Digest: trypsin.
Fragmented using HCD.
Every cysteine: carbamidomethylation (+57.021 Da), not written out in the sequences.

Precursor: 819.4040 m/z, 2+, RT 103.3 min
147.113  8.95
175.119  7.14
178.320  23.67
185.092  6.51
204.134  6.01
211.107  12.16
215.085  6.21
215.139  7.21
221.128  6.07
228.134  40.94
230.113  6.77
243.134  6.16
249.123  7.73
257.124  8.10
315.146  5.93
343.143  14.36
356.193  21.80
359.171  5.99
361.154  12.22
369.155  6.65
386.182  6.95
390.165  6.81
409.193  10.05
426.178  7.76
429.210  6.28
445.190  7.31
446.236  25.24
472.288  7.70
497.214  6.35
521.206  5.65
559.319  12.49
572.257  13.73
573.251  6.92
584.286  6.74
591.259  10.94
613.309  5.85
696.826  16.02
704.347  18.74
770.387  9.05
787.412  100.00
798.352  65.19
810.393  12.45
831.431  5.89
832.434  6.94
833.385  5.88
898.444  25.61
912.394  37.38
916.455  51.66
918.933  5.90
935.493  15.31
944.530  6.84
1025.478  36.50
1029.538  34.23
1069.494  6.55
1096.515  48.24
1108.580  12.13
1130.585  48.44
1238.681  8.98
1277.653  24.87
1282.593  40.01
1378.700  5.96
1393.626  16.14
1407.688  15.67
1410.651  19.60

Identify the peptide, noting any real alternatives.
AGMTFTIEPMINQGK (near certain, 99%)

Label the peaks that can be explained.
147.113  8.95 [y1+]
175.119  7.14 [?]
178.320  23.67 [?]
185.092  6.51 [?]
204.134  6.01 [y2+]
211.107  12.16 [?]
215.085  6.21 [?]
215.139  7.21 [int. TI]
221.128  6.07 [int. TF-CO]
228.134  40.94 [int. IN]
230.113  6.77 [?]
243.134  6.16 [int. IE]
249.123  7.73 [int. TF]
257.124  8.10 [?]
315.146  5.93 [?]
343.143  14.36 [b4-H2O+]
356.193  21.80 [int. INQ]
359.171  5.99 [?]
361.154  12.22 [b4+]
369.155  6.65 [?]
386.182  6.95 [?]
390.165  6.81 [?]
409.193  10.05 [?]
426.178  7.76 [?]
429.210  6.28 [y4-NH3+]
445.190  7.31 [?]
446.236  25.24 [y4+]
472.288  7.70 [?]
497.214  6.35 [?]
521.206  5.65 [?]
559.319  12.49 [y5+]
572.257  13.73 [?]
573.251  6.92 [?]
584.286  6.74 [int. PMINQ]
591.259  10.94 [b6-H2O+]
613.309  5.85 [?]
696.826  16.02 [?]
704.347  18.74 [b7-H2O+]
770.387  9.05 [y7-NH3+]
787.412  100.00 [y7+]
798.352  65.19 [?]
810.393  12.45 [parent-H2O++]
831.431  5.89 [?]
832.434  6.94 [?]
833.385  5.88 [b8-H2O+]
898.444  25.61 [y8-H2O+]
912.394  37.38 [?]
916.455  51.66 [y8+]
918.933  5.90 [?]
935.493  15.31 [?]
944.530  6.84 [?]
1025.478  36.50 [?]
1029.538  34.23 [y9+]
1069.494  6.55 [?]
1096.515  48.24 [?]
1108.580  12.13 [?]
1130.585  48.44 [y10+]
1238.681  8.98 [?]
1277.653  24.87 [y11+]
1282.593  40.01 [?]
1378.700  5.96 [y12+]
1393.626  16.14 [?]
1407.688  15.67 [?]
1410.651  19.60 [?]